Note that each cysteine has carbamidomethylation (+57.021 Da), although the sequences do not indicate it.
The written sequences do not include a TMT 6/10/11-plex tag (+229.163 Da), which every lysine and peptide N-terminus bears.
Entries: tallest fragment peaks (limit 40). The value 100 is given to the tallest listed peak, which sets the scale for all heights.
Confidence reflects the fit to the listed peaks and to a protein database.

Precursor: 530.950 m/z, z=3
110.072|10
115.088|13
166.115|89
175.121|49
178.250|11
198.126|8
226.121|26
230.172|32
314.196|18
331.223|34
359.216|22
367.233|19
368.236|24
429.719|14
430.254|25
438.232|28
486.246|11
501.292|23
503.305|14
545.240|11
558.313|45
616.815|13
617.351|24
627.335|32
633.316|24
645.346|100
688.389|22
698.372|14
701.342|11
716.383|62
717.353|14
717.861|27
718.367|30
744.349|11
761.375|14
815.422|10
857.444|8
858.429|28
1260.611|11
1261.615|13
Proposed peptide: EAAGSAPQFGDRR
P(correct): 99%
Mods: only the fixed ones
Formula: C64[13C]4H108N21[15N]O22
Bond coverage: 8 of 12
Protein: Delta-aminolevulinic acid dehydratase (Dhaf_3351, B8G2L9)
Location: 205-217
Order taken from the database: P7-D11
Ion assignments:
b5: 645.35
y2++: 166.12
b6: 716.38
y1: 175.12
b4: 558.31
y2: 331.22
b5-H2O: 627.34
cleaved tag: 230.17
y7-NH3: 858.43
y7++: 438.23
int(PQ): 226.12
b2: 430.25
a5: 617.35
y5-NH3: 633.32
b3: 501.29
a6: 688.39
b1: 359.22
y2-NH3: 314.20
y6-NH3: 761.38
b6-H2O: 698.37
y7-NH3++: 429.72
y12++: 616.82
b11 M+1: 1261.62
int(PQFGD): 545.24
int(PQFGDR): 701.34
b11: 1260.61
y4-NH3: 486.25
y7-H2O: 857.44
int(PQ-CO): 198.13

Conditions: The sample comes from Desulfitobacterium hafniense DCB-2. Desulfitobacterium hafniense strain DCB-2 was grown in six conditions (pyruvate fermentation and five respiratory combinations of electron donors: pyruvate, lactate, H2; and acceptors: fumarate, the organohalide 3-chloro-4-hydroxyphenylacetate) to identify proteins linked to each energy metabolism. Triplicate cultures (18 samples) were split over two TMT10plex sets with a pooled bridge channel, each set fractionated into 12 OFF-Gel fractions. Sample conditions: strain: DCB-2; material: cells; extract: OFF-Gel peptide fraction; fraction: 08. Protease used: trypsin. Recorded with HCD fragmentation (instrument: Orbitrap Fusion Lumos).